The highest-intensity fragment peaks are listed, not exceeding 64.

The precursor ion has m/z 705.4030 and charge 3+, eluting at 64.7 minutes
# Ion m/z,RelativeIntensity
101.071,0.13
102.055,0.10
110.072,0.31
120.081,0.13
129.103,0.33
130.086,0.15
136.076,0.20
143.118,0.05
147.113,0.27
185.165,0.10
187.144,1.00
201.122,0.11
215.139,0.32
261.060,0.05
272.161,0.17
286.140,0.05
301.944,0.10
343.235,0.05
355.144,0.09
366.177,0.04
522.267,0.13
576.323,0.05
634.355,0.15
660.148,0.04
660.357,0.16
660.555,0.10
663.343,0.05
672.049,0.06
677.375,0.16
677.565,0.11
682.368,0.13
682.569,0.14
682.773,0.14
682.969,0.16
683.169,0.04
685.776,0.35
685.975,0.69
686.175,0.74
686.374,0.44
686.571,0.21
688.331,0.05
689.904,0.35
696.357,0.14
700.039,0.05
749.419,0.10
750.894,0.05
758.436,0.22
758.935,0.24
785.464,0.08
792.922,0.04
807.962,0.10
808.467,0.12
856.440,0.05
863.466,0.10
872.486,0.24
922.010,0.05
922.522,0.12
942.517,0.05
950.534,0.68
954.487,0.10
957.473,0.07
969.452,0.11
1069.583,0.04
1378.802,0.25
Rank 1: TLGVEVHPLVFHTNRGPIK (confidence 0.99)
PTMs: none
Share of listed intensity explained: 49%
Cleavages seen: 10 of 18
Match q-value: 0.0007
Source protein: GTP-binding nuclear protein Ran (Ran, P62827)
Position in protein: 42-60
Taxon: Mus musculus
Termini: one end was not made by the enzyme
Assigned peaks: immonium E (102.055); immonium H (110.072); immonium F (120.081); y1-H2O (129.103); y1-NH3 (130.086); y1 (147.113); a2 (187.144); b2 (215.139); b3 (272.161); internal GVE (286.140); internal EVH (366.177); y10-NH3++ (576.323); y12++ (689.904); y13-H2O++ (749.419); y13++ (758.436); y13++ isotope (758.935); y7 (785.464); y14++ (807.962); y14++ isotope (808.467); y15++ (872.486); y16++ (922.010); y8 (922.522); y17++ (950.534); y9 (1069.583); y12 (1378.802)

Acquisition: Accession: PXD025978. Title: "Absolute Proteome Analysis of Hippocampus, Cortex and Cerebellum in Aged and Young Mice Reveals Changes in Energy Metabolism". The specimen is from Mus musculus. Sample conditions: strain: C57BL/10J; extract: SDS lysate, MED FASP LysC and trypsin digest. Protease for the digest: trypsin. Fragmentation was carried out by HCD, with Q Exactive HF as the instrument.